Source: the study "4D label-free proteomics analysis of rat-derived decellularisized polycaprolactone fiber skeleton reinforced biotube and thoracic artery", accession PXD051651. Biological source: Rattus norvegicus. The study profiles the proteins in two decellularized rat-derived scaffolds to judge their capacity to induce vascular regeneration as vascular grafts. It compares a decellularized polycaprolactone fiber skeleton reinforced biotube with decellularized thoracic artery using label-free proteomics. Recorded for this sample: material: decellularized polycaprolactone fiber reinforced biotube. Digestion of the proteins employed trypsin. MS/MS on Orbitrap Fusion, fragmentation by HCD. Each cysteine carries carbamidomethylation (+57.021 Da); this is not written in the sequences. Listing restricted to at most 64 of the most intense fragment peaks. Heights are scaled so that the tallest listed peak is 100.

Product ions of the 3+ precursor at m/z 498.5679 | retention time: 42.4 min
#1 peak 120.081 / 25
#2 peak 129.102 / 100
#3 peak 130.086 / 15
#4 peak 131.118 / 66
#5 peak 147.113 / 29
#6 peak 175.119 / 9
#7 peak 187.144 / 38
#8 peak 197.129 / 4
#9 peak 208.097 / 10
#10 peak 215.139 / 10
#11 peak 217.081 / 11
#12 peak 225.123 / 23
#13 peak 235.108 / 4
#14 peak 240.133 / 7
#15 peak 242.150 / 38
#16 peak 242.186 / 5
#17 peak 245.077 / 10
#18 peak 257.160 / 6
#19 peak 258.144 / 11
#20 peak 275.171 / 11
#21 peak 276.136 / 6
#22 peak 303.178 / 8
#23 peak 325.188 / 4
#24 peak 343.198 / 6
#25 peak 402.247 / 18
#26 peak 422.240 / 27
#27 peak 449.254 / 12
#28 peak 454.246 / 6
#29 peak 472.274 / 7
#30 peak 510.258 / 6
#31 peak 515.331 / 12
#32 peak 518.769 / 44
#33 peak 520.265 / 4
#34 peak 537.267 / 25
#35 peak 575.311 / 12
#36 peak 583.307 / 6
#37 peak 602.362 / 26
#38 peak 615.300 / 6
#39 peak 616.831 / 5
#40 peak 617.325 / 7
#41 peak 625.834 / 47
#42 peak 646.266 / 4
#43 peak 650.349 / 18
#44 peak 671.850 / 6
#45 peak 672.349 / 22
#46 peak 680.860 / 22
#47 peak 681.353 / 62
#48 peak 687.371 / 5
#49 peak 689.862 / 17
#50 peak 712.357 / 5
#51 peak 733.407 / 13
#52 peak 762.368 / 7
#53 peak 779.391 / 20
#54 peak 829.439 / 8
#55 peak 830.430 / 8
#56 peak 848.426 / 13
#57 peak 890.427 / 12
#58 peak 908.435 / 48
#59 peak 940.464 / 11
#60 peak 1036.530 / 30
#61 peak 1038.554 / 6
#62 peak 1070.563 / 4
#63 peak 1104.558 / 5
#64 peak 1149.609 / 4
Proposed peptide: DESTNVDMSLVQR, probability 90%
Theoretical neutral mass: 1492.6828 Da | Matched intensity: 12% | Cleavages seen: 8 of 12 | Measured neutral mass: 1492.682 Da | Residues the ladder does not order: D1-E2, S3-V6
Interpreted peaks: 175.12 y1, 217.08 a2, 245.08 b2, 303.18 y2, 402.25 y3, 515.33 y4, 602.36 y5, 646.27 b6, 733.41 y6, 830.43 y7-H2O, 848.43 y7
Another precursor seems to contribute: LQTLKEELDFQK/3 at m/z 497.94, with 147.11 y1, 242.15 b2, 275.17 y2, 343.20 b3, 422.24 y3, 537.27 y4, 650.35 y5, 779.39 y6, 908.44 y7, 1036.53 y8